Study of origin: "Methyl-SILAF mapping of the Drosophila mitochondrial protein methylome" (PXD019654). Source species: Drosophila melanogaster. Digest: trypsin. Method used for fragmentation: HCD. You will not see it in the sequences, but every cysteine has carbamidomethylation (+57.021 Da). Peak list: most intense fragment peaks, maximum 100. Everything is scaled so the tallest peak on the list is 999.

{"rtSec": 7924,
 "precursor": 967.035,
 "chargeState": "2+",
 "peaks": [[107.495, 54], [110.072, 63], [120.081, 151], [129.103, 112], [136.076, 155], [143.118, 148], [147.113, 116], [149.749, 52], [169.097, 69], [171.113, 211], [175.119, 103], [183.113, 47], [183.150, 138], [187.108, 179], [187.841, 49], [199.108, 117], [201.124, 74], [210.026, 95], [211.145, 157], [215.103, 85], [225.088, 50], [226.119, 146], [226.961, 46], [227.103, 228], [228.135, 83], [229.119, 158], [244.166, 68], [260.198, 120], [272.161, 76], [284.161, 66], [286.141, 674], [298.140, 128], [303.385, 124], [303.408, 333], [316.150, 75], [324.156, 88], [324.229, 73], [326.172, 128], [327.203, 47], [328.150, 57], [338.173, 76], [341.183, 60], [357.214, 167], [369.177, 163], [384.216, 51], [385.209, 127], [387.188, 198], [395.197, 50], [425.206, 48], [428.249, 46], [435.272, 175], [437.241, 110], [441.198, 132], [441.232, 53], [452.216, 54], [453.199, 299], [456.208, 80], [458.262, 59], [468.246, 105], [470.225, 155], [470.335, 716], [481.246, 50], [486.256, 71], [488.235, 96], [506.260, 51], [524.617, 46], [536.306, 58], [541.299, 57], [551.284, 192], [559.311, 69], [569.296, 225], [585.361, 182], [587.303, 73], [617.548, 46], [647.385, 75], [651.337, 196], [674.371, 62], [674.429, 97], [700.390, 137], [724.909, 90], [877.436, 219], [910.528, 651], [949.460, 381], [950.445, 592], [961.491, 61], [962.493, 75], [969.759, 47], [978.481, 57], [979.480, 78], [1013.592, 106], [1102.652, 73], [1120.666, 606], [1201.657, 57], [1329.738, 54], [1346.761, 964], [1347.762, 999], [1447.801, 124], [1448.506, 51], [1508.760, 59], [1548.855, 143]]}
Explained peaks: 147.113 = y1 +K, 260.198 = y2 +L, 470.335 = y4 +PL, 585.361 = y5 +D, 700.390 = y6 +D, 910.528 = y8 +PI, 1120.666 = y10 +PL, 1346.761 = y12 +PE, 1447.801 = y13 +T, 1548.855 = y14 +T, 171.113 = b2 +GL, 286.141 = b3 +D, 385.209 = b4 +V, 486.256 = b5 +T, 587.303 = b6 +T, 129.103 = y1-H2O, 1102.652 = y10-H2O, 1329.738 = y12-NH3, 468.246 = b5-H2O, 569.296 = b6-H2O, 143.118 = a2, 357.214 = a4, 458.262 = a5, 559.311 = a6, 298.140 = int(DVT-H2O), 316.150 = int(DVT), 324.156 = int(PEP), 324.229 = int(LPI), 326.172 = int(PID), 328.150 = int(TPE), 425.206 = int(TPEP), 437.241 = int(PEPL), 441.198 = int(PIDD), 536.306 = int(PLPID), 651.337 = int(PLPIDD), 1347.762 = y12 13C
ID: GLDVTTPEPLPIDDPLLK [99%]
Modified residues: none
Backbone bonds with an ion: 12 of 17
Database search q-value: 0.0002
Neutral mass: 1932.055 Da
Peptide ends: one end was not made by the enzyme